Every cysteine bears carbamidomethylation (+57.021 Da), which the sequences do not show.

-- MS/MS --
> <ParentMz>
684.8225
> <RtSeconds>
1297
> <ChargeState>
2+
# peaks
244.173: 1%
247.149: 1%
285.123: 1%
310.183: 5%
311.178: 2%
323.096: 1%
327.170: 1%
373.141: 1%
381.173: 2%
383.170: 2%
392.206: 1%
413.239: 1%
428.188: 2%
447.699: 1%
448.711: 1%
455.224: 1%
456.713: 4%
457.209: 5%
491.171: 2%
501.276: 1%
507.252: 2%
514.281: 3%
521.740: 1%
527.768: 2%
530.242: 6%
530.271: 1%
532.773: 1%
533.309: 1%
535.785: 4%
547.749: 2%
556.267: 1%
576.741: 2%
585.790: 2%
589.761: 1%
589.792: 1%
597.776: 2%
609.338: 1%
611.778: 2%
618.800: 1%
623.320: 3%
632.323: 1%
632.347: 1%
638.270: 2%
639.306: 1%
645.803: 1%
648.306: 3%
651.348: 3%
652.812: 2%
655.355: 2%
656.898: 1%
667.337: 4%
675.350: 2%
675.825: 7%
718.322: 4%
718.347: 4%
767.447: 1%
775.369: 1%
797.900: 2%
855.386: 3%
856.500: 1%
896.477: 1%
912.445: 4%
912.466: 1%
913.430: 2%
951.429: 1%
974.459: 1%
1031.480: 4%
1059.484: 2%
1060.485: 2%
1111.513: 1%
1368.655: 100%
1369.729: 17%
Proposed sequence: SPDRFDHGFYK
Confidence: 0.90
PTMs: none
Elemental formula: C63H85N17O18
Monoisotopic mass: 1367.6258 Da
Intensity explained: 59%
Bond coverage: 6 of 10
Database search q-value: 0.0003
Labelled peaks:
y2: 310.183
b7++: 428.188
b8-H2O++: 447.699
y7-NH3++: 448.711
b8++: 456.713
y7++: 457.209
y4: 514.281
b9++: 530.242
b10++: 611.778
precursor-H2O++: 675.825
b6: 718.322
b7: 855.386
y7: 913.430
a9: 1031.480
b9: 1059.484
b9 isotope: 1060.485
precursor: 1368.655

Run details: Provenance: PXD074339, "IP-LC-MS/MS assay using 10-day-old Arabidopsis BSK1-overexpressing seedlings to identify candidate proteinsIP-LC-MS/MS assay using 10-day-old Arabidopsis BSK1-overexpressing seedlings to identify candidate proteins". The specimen is from Arabidopsis thaliana. Seedling proteins extracted in sucrose/Tris buffer, anti-GFP magnetic bead immunoprecipitation, DTT reduction, iodoacetamide alkylation, trypsin digestion; Easy-nLC 1200 coupled to timsTOF Pro LC-MS/MS. Sample details: material: seedlings; time: 10 days; extract: anti-GFP immunoprecipitation. The peptides come from proteins digested with trypsin. Instrument: timsTOF Pro (fragmentation by CID).